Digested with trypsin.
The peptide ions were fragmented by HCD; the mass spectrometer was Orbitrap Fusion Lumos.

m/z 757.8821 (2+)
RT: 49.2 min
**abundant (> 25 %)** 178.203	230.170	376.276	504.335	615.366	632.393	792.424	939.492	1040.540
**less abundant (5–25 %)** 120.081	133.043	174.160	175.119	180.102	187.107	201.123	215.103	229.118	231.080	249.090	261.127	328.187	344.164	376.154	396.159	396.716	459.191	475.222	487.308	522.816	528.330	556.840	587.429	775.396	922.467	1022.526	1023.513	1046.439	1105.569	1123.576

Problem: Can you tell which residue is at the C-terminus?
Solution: K (lysine).

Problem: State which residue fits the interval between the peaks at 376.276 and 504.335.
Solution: Peak-to-peak difference 128.059; matches glutamine (Q), residue mass 128.059.

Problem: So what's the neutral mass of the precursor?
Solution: 1513.750 Da, where the mass equals 2 times (m/z − 1.00728).

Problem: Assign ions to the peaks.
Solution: 376.276 [y1], 504.335 [y2], 632.393 [y3], 792.424 [y4], 939.492 [y5], 1040.540 [y6], 215.103 [b2], 328.187 [b3], 475.222 [b4], 487.308 [y2-NH3], 615.366 [y3-NH3], 775.396 [y4-NH3], 922.467 [y5-NH3], 1022.526 [y6-H2O], 1023.513 [y6-NH3], 1123.576 [y7-CH4SO], 187.107 [a2], 201.123 [int DI-CO], 229.118 [int DI], 231.080 [int M[+15.9949]T-H2O], 249.090 [int M[+15.9949]T], 261.127 [int IM[+15.9949]], 376.154 [int DIM[+15.9949]], 396.159 [int M[+15.9949]TF], 120.081 [immonium F], 133.043 [immonium C(cam)], 230.170 [whole tag]

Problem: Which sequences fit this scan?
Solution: VDIM[+15.9949]TFC[+57.0215]QQK[+229.1629]
Confidence in the match: almost certain
Also possible: none found

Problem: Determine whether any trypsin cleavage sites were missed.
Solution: Count: 0.

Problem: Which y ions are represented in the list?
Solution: y1, y2, y3, y4, y5 and y6.